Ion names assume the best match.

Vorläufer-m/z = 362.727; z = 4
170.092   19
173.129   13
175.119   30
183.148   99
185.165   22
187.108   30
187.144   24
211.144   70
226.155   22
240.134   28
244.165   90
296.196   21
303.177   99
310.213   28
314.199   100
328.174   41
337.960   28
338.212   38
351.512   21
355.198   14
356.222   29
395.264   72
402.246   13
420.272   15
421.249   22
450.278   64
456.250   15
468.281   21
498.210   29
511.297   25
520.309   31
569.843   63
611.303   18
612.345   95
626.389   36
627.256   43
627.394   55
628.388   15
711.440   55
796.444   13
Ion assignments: y3²⁺ 187.11, y2-H2O 226.16, y2 244.17, b3 310.21, y12⁴⁺ 337.96, y12⁴⁺ isotope 338.21, y3-H2O 355.20, y6²⁺ 356.22, b11³⁺ 402.25, y7²⁺ 420.27, y12³⁺ 450.28, internal EKPL 468.28, y9-H2O²⁺ 511.30, y9²⁺ 520.31, y10²⁺ 569.84, y11²⁺ 626.39, y6 711.44
Best hit: VPLVAEKPLKEPK
P(correct): 99%
Other contenders: none found
Chemical formula: C68H118N16O18; Monoisotopic mass: 1446.8810 Da; Share of listed intensity explained: 38%; Taxon: Cricetulus griseus; Neutral mass: 1446.879 Da

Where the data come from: The origin of the sample is Cricetulus griseus. Conditions of this sample: strain: CHO-K1 (monoclonal antibody producing); material: cells; medium: SFM-II; treatment: temperature shift to 31 °C. Protease: trypsin. Instrument = Orbitrap Eclipse; fragmentation = HCD.